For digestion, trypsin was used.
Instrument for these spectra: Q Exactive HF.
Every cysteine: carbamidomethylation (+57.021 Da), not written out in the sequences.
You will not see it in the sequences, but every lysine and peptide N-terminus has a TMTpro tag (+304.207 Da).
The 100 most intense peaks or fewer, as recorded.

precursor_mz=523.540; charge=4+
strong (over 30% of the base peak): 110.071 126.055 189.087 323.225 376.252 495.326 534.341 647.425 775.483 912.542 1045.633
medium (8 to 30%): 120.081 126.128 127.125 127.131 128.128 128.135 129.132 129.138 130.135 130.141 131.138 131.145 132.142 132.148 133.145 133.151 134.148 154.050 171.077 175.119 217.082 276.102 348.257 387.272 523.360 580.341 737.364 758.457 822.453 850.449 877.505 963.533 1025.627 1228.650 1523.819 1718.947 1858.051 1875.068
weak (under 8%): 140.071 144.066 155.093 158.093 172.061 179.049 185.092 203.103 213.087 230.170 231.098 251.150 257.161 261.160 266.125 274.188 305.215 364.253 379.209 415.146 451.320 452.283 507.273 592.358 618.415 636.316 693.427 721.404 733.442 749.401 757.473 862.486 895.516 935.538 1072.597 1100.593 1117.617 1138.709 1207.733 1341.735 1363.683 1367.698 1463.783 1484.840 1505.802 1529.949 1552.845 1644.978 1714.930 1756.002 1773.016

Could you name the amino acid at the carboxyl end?
Arginine, i.e. R.

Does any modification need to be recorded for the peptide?
No modifications to list.

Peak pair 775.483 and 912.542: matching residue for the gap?
The gap comes to 137.059. The residue that fits is histidine (H), residue mass 137.059.

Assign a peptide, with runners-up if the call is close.
SETEDSILHQLFIVR 98%

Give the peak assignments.
110.071 imm(H), 120.081 imm(F), 126.128 reporter ion, 127.125 reporter ion, 127.131 reporter ion, 128.128 reporter ion, 128.135 reporter ion, 129.132 reporter ion, 129.138 reporter ion, 130.135 reporter ion, 130.141 reporter ion, 131.138 reporter ion, 131.145 reporter ion, 132.142 reporter ion, 132.148 reporter ion, 133.145 reporter ion, 133.151 reporter ion, 134.148 reporter ion, 158.093 y1-NH3, 175.119 y1, 257.161 y2-NH3, 274.188 y2, 305.215 intact tag, 364.253 a1, 379.209 internal LHQ, 387.272 y3, 534.341 y4, 647.425 y5, 758.457 y6-NH3, 775.483 y6, 850.449 y14(2+), 895.516 y7-NH3, 912.542 y7, 1025.627 y8, 1138.709 y9, 1207.733 y10-H2O, 1552.845 y13-H2O